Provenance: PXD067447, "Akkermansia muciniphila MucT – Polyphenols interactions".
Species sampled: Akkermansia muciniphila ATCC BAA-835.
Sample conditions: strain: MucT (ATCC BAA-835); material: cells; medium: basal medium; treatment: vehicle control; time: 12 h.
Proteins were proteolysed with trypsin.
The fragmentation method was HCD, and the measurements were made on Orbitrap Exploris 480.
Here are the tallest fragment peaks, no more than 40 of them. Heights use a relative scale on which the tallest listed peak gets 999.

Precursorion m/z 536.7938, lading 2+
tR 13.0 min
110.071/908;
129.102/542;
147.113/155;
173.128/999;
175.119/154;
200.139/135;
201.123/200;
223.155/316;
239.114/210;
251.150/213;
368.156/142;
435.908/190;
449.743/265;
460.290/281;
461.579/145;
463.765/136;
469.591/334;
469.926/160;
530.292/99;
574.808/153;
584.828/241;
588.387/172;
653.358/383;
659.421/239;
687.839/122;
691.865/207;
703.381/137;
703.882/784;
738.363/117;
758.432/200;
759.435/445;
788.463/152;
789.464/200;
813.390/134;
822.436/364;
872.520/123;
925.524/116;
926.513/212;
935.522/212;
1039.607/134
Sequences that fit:
1) HIDDKGFIK [99%]
Molecular formula: C49H77N13O14; Calculated mass: 1071.5713 Da; Bonds covered: 4 of 8; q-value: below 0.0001; Source protein: Peptidase M42 family protein (Amuc_0867, B2UQG5); Position in protein: 73-81; Protein's organism: Akkermansia muciniphila
Peak identities:
110.071/908 [immonium H];
129.102/542 [y1-18];
147.113/155 [y1];
173.128/999 [unknown];
175.119/154 [unknown];
200.139/135 [unknown];
201.123/200 [unknown];
223.155/316 [a2];
239.114/210 [unknown];
251.150/213 [b2];
368.156/142 [unknown];
435.908/190 [unknown];
449.743/265 [unknown];
460.290/281 [unknown];
461.579/145 [unknown];
463.765/136 [unknown];
469.591/334 [unknown];
469.926/160 [unknown];
530.292/99 [unknown];
574.808/153 [unknown];
584.828/241 [unknown];
588.387/172 [unknown];
653.358/383 [unknown];
659.421/239 [unknown];
687.839/122 [unknown];
691.865/207 [unknown];
703.381/137 [unknown];
703.882/784 [unknown];
738.363/117 [unknown];
758.432/200 [unknown];
759.435/445 [unknown];
788.463/152 [unknown];
789.464/200 [unknown];
813.390/134 [b7];
822.436/364 [y7];
872.520/123 [unknown];
925.524/116 [unknown];
926.513/212 [unknown];
935.522/212 [y8];
1039.607/134 [unknown]
Likely also present: SITHELHEAKAITR/3 at m/z 535.96, with 175.119 y1; 201.123 b2; 460.290 y4; 588.387 y5; 659.421 y6; 788.463 y7; 925.524 y8